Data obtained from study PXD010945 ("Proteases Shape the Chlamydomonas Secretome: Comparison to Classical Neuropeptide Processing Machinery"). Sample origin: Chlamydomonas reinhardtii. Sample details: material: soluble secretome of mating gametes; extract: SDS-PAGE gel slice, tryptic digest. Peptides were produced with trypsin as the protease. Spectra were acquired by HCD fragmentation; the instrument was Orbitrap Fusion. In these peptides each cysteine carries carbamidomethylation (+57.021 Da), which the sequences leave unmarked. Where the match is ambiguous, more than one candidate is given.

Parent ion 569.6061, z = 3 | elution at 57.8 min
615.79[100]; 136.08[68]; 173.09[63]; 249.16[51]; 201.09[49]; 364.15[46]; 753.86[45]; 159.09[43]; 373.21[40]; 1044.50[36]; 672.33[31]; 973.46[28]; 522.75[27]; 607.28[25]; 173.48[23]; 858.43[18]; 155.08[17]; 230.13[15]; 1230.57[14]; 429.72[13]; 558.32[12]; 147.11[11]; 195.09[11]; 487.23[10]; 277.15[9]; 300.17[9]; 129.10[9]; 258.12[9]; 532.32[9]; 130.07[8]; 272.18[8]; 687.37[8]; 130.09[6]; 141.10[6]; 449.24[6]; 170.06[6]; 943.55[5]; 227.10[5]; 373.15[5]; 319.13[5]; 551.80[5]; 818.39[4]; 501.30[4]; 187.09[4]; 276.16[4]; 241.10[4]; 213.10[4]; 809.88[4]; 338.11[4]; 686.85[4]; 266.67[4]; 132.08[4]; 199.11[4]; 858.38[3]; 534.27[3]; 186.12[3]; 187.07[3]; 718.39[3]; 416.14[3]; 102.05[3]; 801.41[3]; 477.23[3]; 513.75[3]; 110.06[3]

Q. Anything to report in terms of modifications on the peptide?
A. No modifications to list.

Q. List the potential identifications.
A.
#1 AEYIWADGNEGKPEK, probability 0.99

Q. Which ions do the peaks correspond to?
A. 147.11 (y1); 276.16 (y2); 373.21 (y3); 501.30 (y4); 558.32 (y5); 687.37 (y6); 801.41 (y7); 858.43 (y8); 429.72 (y8++); 973.46 (y9); 487.23 (y9++); 1044.50 (y10); 522.75 (y10++); 1230.57 (y11); 615.79 (y11++); 672.33 (y12++); 753.86 (y13++); 818.39 (y14++); 201.09 (b2); 364.15 (b3); 477.23 (b4); 129.10 (y1-H2O); 130.09 (y1-NH3); 513.75 (y10-H2O++); 607.28 (y11-NH3++); 173.09 (a2); 449.24 (a4); 186.12 (int GK); 187.07 (int AD); 199.11 (int PE-CO); 227.10 (int PE); 230.13 (int WA-CO); 249.16 (int YI-CO); 258.12 (int WA); 272.18 (int IW-CO); 277.15 (int YI); 300.17 (int IW); 373.15 (int WAD); 416.14 (int DGNE); 534.27 (int YIWA); 102.05 (immonium E); 136.08 (immonium Y); 159.09 (immonium W)

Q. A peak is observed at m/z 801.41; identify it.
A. The peak at m/z 801.41 is assigned to y7, which represents the last 7 residues (NEGKPEK), charge 1+.